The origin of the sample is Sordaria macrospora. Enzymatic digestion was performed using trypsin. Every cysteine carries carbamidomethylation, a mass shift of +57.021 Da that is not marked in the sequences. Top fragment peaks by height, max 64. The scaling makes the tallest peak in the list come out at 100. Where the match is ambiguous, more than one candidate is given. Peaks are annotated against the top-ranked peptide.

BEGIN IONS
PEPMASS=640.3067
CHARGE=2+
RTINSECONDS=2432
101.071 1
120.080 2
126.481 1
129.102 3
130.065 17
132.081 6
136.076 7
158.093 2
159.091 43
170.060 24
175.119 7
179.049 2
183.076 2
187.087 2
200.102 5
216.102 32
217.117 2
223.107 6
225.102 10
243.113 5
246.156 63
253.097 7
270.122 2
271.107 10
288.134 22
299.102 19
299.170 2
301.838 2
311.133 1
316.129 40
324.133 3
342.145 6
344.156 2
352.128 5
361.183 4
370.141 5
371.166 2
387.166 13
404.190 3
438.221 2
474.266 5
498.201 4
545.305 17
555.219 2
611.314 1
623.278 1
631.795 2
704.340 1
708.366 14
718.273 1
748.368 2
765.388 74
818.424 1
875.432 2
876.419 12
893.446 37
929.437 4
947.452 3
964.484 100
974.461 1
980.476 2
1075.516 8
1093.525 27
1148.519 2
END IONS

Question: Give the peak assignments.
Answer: y1 (175.12), y2 (246.16), y3 (361.18), y4 (474.27), y5 (545.31), y6 (708.37), y7 (765.39), y8 (893.45), y9 (964.48), y10 (1093.53), b2 (316.13), b3 (387.17), y1-NH3 (158.09), y3-NH3 (344.16), y7-NH3 (748.37), y8-H2O (875.43), y8-NH3 (876.42), y8-H2O++ (438.22), y9-NH3 (947.45), y10-H2O (1075.52), b4-NH3 (498.20), b5-NH3 (555.22), a2 (288.13), parent-NH3++ (631.80), internal AQ (200.10), Q immonium (101.07), Y immonium (136.08), W immonium (159.09)

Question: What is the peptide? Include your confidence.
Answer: WEAQGYALDAR
Estimated probability: 99%

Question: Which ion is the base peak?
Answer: The ion observed at m/z 964.484 is y9. It represents the last 9 residues (AQGYALDAR), charge 1+.